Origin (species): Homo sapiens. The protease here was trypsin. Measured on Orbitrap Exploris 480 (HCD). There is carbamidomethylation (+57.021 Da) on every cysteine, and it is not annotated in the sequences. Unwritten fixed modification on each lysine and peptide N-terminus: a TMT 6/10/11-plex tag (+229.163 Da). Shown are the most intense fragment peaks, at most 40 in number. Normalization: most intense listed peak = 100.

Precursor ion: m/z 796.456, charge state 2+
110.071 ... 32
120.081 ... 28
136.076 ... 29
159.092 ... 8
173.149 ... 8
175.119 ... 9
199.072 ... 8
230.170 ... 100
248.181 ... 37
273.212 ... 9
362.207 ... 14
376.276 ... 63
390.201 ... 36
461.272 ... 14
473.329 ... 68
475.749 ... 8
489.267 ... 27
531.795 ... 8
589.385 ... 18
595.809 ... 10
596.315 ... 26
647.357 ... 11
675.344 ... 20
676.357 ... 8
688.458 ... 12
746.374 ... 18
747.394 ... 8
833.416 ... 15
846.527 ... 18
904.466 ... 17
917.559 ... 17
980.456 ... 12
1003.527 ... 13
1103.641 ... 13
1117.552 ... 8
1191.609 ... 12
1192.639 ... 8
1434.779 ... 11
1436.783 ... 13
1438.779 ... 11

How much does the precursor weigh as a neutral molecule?
In daltons, 1590.897, from (m/z − 1.00728) × 2.

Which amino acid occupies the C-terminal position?
Lysine (K).

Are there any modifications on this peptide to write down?
Modifications to report: none.

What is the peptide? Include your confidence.
CVWASAVNVK, probability 99%

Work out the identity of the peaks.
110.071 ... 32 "?"
120.081 ... 28 "?"
136.076 ... 29 "?"
159.092 ... 8 "W immonium"
173.149 ... 8 "?"
175.119 ... 9 "?"
199.072 ... 8 "?"
230.170 ... 100 "whole tag"
248.181 ... 37 "?"
273.212 ... 9 "?"
362.207 ... 14 "a1+"
376.276 ... 63 "y1+"
390.201 ... 36 "b1+"
461.272 ... 14 "a2+"
473.329 ... 68 "?"
475.749 ... 8 "?"
489.267 ... 27 "b2+"
531.795 ... 8 "?"
589.385 ... 18 "y3+"
595.809 ... 10 "?"
596.315 ... 26 "?"
647.357 ... 11 "a3+"
675.344 ... 20 "b3+"
676.357 ... 8 "?"
688.458 ... 12 "y4+"
746.374 ... 18 "b4+"
747.394 ... 8 "?"
833.416 ... 15 "b5+"
846.527 ... 18 "y6+"
904.466 ... 17 "b6+"
917.559 ... 17 "y7+"
980.456 ... 12 "?"
1003.527 ... 13 "b7+"
1103.641 ... 13 "y8+"
1117.552 ... 8 "b8+"
1191.609 ... 12 "?"
1192.639 ... 8 "?"
1434.779 ... 11 "?"
1436.783 ... 13 "?"
1438.779 ... 11 "?"

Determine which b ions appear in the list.
b1, b2, b3, b4, b5, b6, b7 and b8.

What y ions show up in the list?
y1, y3, y4, y6, y7 and y8.